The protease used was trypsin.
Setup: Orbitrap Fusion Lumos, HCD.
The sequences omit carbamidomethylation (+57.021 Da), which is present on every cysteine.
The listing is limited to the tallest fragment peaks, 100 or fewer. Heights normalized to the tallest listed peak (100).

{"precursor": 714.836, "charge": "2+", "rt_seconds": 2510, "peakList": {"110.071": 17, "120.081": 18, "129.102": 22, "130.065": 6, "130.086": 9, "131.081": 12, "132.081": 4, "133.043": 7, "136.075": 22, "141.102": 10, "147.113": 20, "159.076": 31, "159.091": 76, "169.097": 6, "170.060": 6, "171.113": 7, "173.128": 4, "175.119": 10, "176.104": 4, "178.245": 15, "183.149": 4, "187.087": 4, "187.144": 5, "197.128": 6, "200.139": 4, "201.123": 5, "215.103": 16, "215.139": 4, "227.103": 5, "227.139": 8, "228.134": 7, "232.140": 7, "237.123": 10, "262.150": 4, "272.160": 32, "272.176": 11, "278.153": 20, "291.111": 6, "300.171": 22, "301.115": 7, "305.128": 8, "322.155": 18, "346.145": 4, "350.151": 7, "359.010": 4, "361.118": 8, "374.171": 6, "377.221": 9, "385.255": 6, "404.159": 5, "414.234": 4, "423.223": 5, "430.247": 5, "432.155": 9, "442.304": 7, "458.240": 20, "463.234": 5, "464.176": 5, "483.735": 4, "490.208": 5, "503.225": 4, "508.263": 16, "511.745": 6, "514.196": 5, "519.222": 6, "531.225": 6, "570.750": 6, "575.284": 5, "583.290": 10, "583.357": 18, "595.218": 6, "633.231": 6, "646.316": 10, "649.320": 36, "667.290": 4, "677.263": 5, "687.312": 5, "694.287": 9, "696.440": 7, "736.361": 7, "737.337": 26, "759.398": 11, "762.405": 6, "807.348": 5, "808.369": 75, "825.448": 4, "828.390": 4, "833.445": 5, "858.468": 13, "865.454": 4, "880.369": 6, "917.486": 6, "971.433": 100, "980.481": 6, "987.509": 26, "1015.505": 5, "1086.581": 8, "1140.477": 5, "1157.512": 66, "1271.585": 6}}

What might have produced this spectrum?
1. SAIWYANDMVMK (confident)

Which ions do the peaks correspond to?
y1 147.113
y2 278.153
y3 377.221
y4 508.263
y6 737.337
y7 808.369
y8 971.433
y9 1157.512
b2 159.076
b3 272.160
b4 458.240
y1-H2O 129.102
y1-NH3 130.086
y9-NH3 1140.477
y9-NH3²⁺ 570.750
a2 131.081
a4 430.247
internal-IW-CO 272.176
internal-IW 300.171
internal-AND 301.115
internal-WY-CO 322.155
internal-DMV 346.145
internal-WY 350.151
internal-NDM 361.118
internal-ANDM 432.155
internal-IWY 463.234
internal-YAND 464.176
imm Y 136.075
imm W 159.091

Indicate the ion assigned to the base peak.
m/z 971.433 = y8; the last 8 residues (YANDMVMK), charge 1+.